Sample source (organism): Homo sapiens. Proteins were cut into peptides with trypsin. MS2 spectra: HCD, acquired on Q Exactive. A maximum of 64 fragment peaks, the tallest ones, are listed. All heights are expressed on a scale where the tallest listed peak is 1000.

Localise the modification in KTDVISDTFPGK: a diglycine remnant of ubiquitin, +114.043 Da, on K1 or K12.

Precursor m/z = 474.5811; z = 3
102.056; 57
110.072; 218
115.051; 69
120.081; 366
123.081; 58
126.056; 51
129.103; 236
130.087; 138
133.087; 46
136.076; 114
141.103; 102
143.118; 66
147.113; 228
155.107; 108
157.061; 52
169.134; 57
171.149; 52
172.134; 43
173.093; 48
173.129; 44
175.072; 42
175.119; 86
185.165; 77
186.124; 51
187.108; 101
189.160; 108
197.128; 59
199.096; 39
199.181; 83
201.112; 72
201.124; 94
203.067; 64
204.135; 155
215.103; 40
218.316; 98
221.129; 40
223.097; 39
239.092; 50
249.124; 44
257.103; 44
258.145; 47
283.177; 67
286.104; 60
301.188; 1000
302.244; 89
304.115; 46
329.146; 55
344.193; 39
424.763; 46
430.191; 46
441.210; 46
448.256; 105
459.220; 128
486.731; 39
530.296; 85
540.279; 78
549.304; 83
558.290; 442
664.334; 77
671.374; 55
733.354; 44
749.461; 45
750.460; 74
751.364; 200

site: K1 | peptide: K[GG]TDVISDTFPGK. The signal assigned to y1 at 147.113, y3 at 301.188 and b4 at 558.290 is compatible with K1 and not with K12.

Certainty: 0.99
Peaks accounted for: {"147.113": "y1", "204.135": "y2", "301.188": "y3", "448.256": "y4", "549.304": "y5", "664.334": "y6", "751.364": "y7", "344.193": "b2", "459.220": "b3", "558.290": "b4", "671.374": "b5", "129.103": "y1-H2O", "130.087": "y1-NH3", "186.124": "y2-H2O", "187.108": "y2-NH3", "283.177": "y3-H2O", "733.354": "y7-H2O", "441.210": "b3-H2O", "540.279": "b4-H2O", "530.296": "a4", "173.129": "internal-IS-CO", "175.072": "internal-SD-CO", "201.124": "internal-IS", "203.067": "internal-SD", "215.103": "internal-DV", "221.129": "internal-TF-CO", "249.124": "internal-TF", "286.104": "internal-SDT-H2O", "304.115": "internal-SDT", "120.081": "imm F"}